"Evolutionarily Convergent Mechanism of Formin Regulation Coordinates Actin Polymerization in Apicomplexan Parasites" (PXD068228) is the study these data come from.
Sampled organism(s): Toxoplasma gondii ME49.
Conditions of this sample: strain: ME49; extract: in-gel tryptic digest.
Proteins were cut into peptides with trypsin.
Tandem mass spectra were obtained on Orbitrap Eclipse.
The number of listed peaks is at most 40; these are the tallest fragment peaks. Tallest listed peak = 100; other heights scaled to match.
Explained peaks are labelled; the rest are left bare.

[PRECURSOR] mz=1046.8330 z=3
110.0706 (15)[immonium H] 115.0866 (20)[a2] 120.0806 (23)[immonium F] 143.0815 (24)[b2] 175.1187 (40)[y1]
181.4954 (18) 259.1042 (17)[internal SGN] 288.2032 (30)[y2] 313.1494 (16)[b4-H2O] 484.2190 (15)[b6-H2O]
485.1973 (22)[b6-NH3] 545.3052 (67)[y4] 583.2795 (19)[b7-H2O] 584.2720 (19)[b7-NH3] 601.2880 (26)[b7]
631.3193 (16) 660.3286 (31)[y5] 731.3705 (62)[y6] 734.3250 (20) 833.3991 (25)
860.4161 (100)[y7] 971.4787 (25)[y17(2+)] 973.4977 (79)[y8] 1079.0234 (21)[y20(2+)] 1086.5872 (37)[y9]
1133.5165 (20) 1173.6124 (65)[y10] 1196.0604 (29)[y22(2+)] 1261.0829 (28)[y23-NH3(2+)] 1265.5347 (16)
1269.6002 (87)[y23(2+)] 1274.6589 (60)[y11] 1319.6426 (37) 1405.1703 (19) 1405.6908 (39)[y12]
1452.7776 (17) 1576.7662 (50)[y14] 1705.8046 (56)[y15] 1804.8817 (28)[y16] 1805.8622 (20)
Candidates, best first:
  AATSGNVFSFAGSHVEGNMTSLIEADQEIR, almost certain
Modifications: none; Monoisotopic mass: 3137.4724 Da; Mass error: +1.5 ppm; Explained intensity: 85%; Bond coverage: 19 of 29; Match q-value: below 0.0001; Stretches of unproven order: T3-V7, S9-F10, A11-S13, G17-N18, Q27-E28